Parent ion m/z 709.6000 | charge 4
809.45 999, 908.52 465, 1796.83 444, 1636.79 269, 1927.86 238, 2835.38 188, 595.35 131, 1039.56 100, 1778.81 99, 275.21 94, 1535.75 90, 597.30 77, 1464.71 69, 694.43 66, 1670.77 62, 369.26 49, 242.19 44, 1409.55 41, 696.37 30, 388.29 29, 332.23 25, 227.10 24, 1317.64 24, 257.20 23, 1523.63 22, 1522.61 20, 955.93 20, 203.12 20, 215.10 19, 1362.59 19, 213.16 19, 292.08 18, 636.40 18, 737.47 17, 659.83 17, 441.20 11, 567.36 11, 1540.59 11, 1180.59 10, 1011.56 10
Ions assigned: 275.21 y2 +KK, 388.29 y3 +L, 636.40 y5 +TF, 1180.59 y9, 1317.64 y10 +H, 1464.71 y11 +F, 1535.75 y12 +A, 1636.79 y13 +T, 1796.83 y14 +C(+57.02), 1927.86 y15 +M, 213.16 b2 +LV, 369.26 b3 +R, 595.35 b5 +PE, 694.43 b6 +V, 809.45 b7 +D, 908.52 b8 +V, 1039.56 b9 +M, 257.20 y2-H2O, 1778.81 y14-H2O, 955.93 y15-NH3^2+, 567.36 a5, 1011.56 a9, 2835.38 precursor, 215.10 int. VD, 227.10 int. PE, 242.19 int. LK, 292.08 int. MC(+57.02), 441.20 int. PEVD
Proposed peptides: {"LVRPEVDVMC(+57.02)TAFHDNEE(+57.02)TFLKK": "25%", "LVRPEVDVMC(+57.02)TAFHDNE(+57.02)ETFLKK": "25%", "LVRPEVDVMC(+57.02)TAFHD(+57.02)NEETFLKK": "20%", "LVRPEVDVMC(+57.02)TAFH(+57.02)DNEETFLKK": "5%"}
Positional isomers that this scan does not fully resolve.
Measured neutral mass: 2834.371 Da

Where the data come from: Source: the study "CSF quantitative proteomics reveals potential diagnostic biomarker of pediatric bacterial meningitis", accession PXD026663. Source organism: Homo sapiens. Recorded for this sample: material: cerebrospinal fluid. Proteins were subjected to digestion with trypsin. Acquisition was done on Q Exactive. Where isotope peaks gave a fragment's charge, it was converted to its singly charged m/z.